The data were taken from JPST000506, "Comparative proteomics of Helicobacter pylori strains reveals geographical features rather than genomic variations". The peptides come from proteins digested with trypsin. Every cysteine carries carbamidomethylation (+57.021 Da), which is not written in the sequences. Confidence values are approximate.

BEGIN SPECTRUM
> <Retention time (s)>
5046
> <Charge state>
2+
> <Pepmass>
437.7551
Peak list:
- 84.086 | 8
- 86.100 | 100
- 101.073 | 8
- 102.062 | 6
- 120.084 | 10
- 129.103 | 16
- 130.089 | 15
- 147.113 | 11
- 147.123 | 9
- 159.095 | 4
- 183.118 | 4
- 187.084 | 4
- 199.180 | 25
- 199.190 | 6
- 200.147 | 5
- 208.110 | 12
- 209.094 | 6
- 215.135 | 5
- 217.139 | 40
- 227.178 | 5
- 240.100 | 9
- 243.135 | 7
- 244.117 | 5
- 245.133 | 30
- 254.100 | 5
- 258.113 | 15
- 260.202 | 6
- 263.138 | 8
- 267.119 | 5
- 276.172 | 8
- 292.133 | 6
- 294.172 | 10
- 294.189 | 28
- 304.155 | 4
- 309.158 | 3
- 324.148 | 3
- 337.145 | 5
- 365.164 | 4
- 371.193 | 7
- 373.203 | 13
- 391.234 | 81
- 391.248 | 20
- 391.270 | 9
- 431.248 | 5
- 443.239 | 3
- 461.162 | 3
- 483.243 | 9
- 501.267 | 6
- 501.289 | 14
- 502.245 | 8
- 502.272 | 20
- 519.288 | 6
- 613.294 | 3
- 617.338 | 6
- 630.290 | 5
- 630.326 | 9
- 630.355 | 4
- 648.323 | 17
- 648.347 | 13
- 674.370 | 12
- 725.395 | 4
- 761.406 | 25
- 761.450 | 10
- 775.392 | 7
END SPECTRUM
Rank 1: ILEQPFK - highly likely, 95%
Modified residues: none | Theoretical neutral mass: 873.4960 Da | Share of listed intensity explained: 32% | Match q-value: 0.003 | Measured neutral mass: 873.496 Da | Order not shown by the fragments: P5-F6
Peak annotations: 120.084 imm(F) | 129.103 y1-H2O | 130.089 y1-NH3 | 147.113 y1 | 199.180 a2 | 227.178 b2 | 276.172 y2-H2O | 371.193 internal LEQ | 391.234 y3 | 502.272 y4-NH3 | 519.288 y4 | 630.326 y5-H2O | 648.347 y5 | 761.406 y6